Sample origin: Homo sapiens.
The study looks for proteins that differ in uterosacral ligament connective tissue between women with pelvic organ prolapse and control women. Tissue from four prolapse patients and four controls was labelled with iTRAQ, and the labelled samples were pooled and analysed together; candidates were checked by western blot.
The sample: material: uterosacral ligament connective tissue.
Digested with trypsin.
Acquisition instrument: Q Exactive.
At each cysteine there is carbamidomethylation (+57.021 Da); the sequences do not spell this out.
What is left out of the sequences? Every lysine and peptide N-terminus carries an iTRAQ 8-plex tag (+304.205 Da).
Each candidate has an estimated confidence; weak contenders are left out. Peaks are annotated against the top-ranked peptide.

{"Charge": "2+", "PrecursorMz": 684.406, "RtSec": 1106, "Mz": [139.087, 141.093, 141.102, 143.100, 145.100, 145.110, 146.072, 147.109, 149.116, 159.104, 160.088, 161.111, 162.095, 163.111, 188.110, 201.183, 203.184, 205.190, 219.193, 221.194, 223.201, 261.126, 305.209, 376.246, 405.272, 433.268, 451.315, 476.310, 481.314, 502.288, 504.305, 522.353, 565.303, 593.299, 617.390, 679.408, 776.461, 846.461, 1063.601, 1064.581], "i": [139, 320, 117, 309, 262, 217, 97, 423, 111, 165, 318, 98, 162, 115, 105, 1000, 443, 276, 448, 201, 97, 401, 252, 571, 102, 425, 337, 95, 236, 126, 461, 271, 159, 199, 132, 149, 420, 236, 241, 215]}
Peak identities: 451.315 is y1 +K | 522.353 is y2 +A | 376.246 is b1 +A | 504.305 is b2 +Q | 617.390 is b3 +I | 846.461 is b5 +ND | 476.310 is a2 | 305.209 is whole tag
Candidate peptides:
1) AQINDAK: 98%
Modified residues: only the fixed ones; Formula: C45[13C]14H102N16[15N]2O18; Calculated mass: 1366.8030 Da; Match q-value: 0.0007